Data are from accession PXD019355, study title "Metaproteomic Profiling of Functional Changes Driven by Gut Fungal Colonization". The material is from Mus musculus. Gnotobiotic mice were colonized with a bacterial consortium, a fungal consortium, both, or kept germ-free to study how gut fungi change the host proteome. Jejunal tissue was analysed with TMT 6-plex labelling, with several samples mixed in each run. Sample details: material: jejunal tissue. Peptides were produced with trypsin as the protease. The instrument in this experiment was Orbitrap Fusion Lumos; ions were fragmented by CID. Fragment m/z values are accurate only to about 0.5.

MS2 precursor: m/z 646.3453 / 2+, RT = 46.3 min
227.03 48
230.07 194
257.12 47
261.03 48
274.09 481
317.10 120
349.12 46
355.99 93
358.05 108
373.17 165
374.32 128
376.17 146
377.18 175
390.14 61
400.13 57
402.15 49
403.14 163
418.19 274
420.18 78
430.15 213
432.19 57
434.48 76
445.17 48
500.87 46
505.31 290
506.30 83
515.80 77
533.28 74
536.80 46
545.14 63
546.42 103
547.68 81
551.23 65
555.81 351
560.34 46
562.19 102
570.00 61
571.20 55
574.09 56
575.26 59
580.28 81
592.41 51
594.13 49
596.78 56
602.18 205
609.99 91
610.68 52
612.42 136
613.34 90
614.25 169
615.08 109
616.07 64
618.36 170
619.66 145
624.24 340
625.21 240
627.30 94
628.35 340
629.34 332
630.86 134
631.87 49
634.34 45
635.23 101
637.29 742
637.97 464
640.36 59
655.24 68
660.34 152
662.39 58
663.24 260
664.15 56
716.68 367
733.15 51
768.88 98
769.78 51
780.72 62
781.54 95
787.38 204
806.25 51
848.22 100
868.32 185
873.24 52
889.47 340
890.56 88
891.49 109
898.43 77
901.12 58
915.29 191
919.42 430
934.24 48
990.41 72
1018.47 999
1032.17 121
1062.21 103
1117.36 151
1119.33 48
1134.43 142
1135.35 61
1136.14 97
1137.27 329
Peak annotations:
| m/z | ion |
|---|---|
| 274.09 | y2 +VR |
| 403.14 | y3 +E |
| 629.34 | y5 +PE |
| 787.38 | y7 +GT |
| 915.29 | y8 +Q |
| 377.18 | b1 +[TMT6plex]-F |
| 505.31 | b2 +Q |
| 562.19 | b3 +G |
| 663.24 | b4 +T |
| 889.47 | b6 +PE |
| 1018.47 | b7 +E |
| 257.12 | y2-NH3 |
| 898.43 | y8-NH3 |
| 349.12 | a1 |
| 637.29 | p-H2O²⁺ |
| 506.30 | b2+i |
| 664.15 | b4+i |
| 890.56 | b6+i |
Ranked matches:
1) [TMT6plex]-FQGTPEEVR (prob. 99%)
Elemental formula: C54[13C]4H91N14[15N]O18
Calculated mass: 1290.6771 Da
Mass error: -0.8 ppm
Matched intensity: 33%
Cleavages seen: 6 of 8
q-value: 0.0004
Protein match: Pancreatic triacylglycerol lipase (Pnlip, Q6P8U6)
Position in protein: 199-207
Termini: one end was not made by the enzyme
Residues the ladder does not order: P5-E6, V8-R9